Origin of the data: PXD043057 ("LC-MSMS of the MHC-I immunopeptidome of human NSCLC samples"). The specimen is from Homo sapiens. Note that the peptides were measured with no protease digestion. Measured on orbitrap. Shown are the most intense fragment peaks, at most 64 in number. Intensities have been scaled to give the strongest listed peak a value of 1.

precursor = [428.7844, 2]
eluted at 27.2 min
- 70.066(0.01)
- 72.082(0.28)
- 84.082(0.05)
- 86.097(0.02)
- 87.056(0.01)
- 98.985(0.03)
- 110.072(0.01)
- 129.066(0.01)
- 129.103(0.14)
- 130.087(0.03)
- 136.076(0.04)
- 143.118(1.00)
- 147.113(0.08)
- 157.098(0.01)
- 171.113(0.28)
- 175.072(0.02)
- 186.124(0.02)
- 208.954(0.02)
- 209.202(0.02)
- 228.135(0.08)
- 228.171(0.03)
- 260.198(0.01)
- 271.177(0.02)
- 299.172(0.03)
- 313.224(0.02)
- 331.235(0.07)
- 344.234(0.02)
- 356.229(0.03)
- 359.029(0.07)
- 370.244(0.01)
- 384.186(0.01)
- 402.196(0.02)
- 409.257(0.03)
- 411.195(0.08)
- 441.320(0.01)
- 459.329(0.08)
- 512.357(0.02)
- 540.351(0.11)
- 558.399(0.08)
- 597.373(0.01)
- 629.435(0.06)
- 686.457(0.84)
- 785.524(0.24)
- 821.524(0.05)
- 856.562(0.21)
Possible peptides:
1. AVGAVKALK: 0.99
PTMs: none | Calculated monoisotopic mass: 855.5542 Da | Source protein: Secretoglobin family 3A member 1 (SCGB3A1, Q96QR1) | Protein's organism: Homo sapiens | Residues whose order the peaks leave open: none
Fragment matches: 72.082: immonium V, 84.082: immonium K-NH3, 86.097: immonium L/I, 129.066: int. GA, 129.103: y1-H2O, 130.087: y1-NH3, 143.118: a2, 147.113: y1, 157.098: int. VG, 171.113: b2, 228.135: b3, 228.171: int. VK, 260.198: y2, 271.177: a4, 299.172: b4, 313.224: y3-H2O, 331.235: y3, 356.229: int. GAVK, 370.244: int. AVKA, 441.320: y4-H2O, 459.329: y4, 558.399: y5, 597.373: b7, 629.435: y6, 686.457: y7, 785.524: y8, 856.562: p